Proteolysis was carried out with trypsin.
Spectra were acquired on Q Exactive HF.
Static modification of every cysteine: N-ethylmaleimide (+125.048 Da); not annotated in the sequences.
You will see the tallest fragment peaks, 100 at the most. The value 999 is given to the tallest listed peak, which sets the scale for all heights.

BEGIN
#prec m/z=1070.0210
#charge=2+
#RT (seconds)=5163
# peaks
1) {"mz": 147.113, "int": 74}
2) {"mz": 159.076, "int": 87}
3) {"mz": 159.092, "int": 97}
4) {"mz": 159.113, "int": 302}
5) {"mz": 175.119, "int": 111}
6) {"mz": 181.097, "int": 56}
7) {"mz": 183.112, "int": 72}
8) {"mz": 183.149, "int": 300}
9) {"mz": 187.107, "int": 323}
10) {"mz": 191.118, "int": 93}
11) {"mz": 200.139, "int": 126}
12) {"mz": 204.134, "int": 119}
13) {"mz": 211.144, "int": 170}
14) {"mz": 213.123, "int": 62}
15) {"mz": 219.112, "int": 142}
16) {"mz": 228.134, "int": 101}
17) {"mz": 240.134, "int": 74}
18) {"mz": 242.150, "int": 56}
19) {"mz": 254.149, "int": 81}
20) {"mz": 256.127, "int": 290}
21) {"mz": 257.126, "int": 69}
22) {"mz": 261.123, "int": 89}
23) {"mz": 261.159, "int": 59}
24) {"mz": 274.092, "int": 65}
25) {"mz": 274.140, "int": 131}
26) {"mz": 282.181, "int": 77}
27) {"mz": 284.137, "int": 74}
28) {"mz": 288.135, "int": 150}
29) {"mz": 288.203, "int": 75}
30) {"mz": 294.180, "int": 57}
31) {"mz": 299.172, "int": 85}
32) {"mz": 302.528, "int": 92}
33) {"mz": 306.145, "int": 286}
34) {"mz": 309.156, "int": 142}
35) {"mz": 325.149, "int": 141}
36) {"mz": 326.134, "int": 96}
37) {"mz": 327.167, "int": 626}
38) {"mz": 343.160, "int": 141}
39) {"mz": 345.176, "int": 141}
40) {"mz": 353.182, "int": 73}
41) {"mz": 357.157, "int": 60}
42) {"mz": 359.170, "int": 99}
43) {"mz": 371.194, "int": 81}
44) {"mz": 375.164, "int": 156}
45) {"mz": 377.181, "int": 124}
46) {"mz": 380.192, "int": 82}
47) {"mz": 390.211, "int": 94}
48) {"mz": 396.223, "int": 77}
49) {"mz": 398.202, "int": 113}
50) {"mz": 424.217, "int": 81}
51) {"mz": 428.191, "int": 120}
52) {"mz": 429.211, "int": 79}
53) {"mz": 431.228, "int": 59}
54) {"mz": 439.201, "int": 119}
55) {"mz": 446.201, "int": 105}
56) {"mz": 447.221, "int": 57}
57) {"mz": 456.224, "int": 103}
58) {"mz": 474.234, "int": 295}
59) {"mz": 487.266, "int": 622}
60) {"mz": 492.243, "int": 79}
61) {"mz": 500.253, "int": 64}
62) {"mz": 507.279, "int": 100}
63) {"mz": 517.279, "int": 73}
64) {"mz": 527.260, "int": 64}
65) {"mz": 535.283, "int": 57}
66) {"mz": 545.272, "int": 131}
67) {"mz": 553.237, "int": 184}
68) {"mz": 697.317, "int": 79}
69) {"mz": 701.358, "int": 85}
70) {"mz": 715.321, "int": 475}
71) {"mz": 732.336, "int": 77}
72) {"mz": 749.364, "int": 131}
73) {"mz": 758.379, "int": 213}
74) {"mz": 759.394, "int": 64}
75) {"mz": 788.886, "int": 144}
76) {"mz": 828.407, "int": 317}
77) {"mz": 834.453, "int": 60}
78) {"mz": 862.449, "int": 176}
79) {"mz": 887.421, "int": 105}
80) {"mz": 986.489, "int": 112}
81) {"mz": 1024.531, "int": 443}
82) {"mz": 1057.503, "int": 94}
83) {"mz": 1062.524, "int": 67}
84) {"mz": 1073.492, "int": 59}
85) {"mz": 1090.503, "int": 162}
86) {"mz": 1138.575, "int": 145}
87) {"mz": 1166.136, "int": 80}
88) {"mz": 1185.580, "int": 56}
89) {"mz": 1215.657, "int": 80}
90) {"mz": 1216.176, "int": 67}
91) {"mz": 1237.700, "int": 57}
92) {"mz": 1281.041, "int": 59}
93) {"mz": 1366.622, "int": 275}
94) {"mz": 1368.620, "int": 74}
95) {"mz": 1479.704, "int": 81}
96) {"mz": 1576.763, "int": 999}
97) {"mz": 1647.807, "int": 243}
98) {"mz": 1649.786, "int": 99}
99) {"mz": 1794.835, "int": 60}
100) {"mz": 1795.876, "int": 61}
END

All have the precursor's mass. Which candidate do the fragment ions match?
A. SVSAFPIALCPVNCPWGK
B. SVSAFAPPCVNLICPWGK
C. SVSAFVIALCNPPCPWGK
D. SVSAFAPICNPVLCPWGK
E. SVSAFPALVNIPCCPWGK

D, which is SVSAFAPICNPVLCPWGK. Counting the matched b and y ions gives 12 for A, 15 for B, 11 for C, 17 for D and 13 for E.

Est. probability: 99%
Labelled peaks:
147.11 → y(1)
159.08 → internal SA
159.09 → imm W
159.11 → a(2)
183.15 → internal PI-CO
187.11 → b(2)
191.12 → internal AF-CO
204.13 → y(2)
211.14 → internal PI
219.11 → internal AF
256.13 → b(3)-H2O
274.14 → b(3)
282.18 → internal API
284.14 → internal PW
288.14 → internal SAF-H2O
306.15 → internal SAF
327.17 → b(4)-H2O
345.18 → b(4)
377.18 → internal SAFA
390.21 → y(3)
439.20 → internal PIC
474.23 → b(5)-H2O
487.27 → y(4)
492.24 → b(5)
545.27 → b(6)-H2O
715.32 → y(5)
749.36 → internal PICNPV
788.89 → y(12)^2
828.41 → y(6)
1024.53 → y(8)
1138.58 → y(9)
1366.62 → y(10)
1479.70 → y(11)
1576.76 → y(12)
1647.81 → y(13)